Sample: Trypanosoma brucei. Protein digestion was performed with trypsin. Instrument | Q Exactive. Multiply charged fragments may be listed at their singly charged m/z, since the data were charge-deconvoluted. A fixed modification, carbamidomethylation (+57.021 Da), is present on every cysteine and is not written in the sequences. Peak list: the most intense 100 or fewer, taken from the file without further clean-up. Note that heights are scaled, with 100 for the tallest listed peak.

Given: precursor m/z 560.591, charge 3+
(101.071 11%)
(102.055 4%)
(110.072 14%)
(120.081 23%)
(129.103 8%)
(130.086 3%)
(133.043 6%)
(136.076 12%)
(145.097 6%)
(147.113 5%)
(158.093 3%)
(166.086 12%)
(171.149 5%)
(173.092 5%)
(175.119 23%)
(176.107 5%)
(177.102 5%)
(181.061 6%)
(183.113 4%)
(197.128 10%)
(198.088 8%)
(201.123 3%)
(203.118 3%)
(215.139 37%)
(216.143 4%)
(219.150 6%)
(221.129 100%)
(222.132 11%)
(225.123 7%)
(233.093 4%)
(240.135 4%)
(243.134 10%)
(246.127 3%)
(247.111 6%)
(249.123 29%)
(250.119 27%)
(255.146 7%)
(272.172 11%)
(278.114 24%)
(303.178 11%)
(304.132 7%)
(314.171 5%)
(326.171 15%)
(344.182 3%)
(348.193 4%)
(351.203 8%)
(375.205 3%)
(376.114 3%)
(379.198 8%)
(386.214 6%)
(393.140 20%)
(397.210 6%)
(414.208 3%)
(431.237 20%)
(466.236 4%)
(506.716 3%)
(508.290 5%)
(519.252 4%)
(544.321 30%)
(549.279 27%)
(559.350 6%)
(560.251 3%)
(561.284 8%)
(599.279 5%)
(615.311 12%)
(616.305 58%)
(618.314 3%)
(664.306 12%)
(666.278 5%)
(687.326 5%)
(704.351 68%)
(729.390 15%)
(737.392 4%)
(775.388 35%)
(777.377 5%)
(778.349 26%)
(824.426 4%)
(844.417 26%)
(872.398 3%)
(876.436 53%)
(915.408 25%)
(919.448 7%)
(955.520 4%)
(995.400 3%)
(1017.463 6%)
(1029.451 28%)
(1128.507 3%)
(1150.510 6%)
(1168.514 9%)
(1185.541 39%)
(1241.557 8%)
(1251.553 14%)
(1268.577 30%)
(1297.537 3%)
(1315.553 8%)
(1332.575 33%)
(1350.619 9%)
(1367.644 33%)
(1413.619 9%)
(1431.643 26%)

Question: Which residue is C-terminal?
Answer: Residue: arginine (R).

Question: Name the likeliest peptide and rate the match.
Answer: TFVM(+15.99)GVNHNDYNPR
Assignment confidence: firm

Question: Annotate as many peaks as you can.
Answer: 110.072 immonium H | 120.081 immonium F | 136.076 immonium Y | 158.093 y1-NH3 | 175.119 y1 | 221.129 a2 | 222.132 a2 M+1 | 249.123 b2 | 255.146 y2-NH3 | 272.172 y2 | 304.132 int. VM(+15.99)G | 348.193 b3 | 386.214 y3 | 393.140 int. NDY | 506.716 y8-NH3 2+ | 549.279 y4 | 664.306 y5 | 778.349 y6 | 915.408 y7 | 1029.451 y8 | 1168.514 y10-NH3 | 1185.541 y10 | 1268.577 y11-CH4SO | 1315.553 y11-NH3 | 1332.575 y11 | 1367.644 y12-CH4SO | 1431.643 y12

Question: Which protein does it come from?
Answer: Glyceraldehyde-3-phosphate dehydrogenase (Tb06.26G9.1050, Q586Z5), residues 186 to 199 (other genes whose proteins hold it: 1).

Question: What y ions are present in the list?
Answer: y1, y2, y3, y4, y5, y6, y7, y8, y10, y11 and y12.